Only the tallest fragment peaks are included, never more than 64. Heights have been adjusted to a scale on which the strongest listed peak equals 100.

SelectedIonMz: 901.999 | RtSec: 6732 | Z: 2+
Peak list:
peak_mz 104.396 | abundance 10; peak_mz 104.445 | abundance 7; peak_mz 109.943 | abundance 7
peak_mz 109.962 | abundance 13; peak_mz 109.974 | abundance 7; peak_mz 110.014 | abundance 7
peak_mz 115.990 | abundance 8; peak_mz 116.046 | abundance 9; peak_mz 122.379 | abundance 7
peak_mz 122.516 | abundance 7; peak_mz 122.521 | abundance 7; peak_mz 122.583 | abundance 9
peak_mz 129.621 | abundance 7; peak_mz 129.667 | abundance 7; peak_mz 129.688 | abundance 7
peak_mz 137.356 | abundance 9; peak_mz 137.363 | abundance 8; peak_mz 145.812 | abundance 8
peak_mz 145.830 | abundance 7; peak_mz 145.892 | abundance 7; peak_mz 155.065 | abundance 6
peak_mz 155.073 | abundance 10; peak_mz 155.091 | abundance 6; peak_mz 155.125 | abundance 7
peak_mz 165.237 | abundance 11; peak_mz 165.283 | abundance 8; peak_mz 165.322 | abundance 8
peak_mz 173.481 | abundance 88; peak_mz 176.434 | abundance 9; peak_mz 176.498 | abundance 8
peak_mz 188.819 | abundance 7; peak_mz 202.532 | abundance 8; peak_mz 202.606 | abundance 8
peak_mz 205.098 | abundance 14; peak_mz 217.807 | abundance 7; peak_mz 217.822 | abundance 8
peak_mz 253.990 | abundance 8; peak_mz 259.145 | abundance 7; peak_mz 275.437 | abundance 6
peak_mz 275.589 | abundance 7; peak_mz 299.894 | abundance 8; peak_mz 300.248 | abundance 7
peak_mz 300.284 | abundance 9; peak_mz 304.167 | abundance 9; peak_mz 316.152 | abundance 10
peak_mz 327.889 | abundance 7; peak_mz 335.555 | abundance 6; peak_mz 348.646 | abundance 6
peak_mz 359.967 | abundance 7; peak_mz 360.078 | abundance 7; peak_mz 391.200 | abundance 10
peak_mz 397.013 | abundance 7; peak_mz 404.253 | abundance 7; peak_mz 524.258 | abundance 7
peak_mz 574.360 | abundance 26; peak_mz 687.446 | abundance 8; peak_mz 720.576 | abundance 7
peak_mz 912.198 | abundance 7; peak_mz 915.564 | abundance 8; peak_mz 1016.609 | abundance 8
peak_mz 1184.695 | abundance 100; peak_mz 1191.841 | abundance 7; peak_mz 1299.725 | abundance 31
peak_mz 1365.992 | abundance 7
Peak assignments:
y4+	404.253
y6+	574.360
y7+	687.446
y9+	915.564
y10+	1016.609
y12+	1184.695
y13+	1299.725
b2+	205.098
b3+	304.167
b4+	391.200
int SLD	316.152
Suggested sequence: FGVSLDPATEVIGLIGSK
Confidence in the match: 0.99
Modifications: none | Calculated monoisotopic mass: 1801.9826 Da | Explained intensity: 32% | Cleavages seen: 10 of 17 | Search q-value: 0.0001 | Protein: LL-diaminopimelate aminotransferase (dapL, Q72BI1) | Protein positions: 88-105 | Observed mass: 1801.983 Da

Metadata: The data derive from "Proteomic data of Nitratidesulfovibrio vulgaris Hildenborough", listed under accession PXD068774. Origin (species): Nitratidesulfovibrio vulgaris str. Hildenborough. The study examines how the sulfonamide antibiotic sulfamethoxazole (SMX) affects the physiology and proteome of the sulfate-reducing bacterium Nitratidesulfovibrio vulgaris Hildenborough, which transforms SMX anaerobically. Triplicate cultures grown on hydrogen plus acetate with sulfate, with or without 100 µM SMX, and SMX cultures grown with lactate and sulfate were harvested in stationary phase for label-free shotgun proteomics. Sample conditions: strain: Hildenborough DSM 644; material: whole cell pellet; treatment: no sulfamethoxazole; dose: 0 µM; medium: hydrogen, acetate, sulfate; time: day 31, late stationary phase; extract: tryptic digest of crude extract. Digestion was done with trypsin. Peptides were fragmented with HCD and the spectra were recorded on Orbitrap Fusion.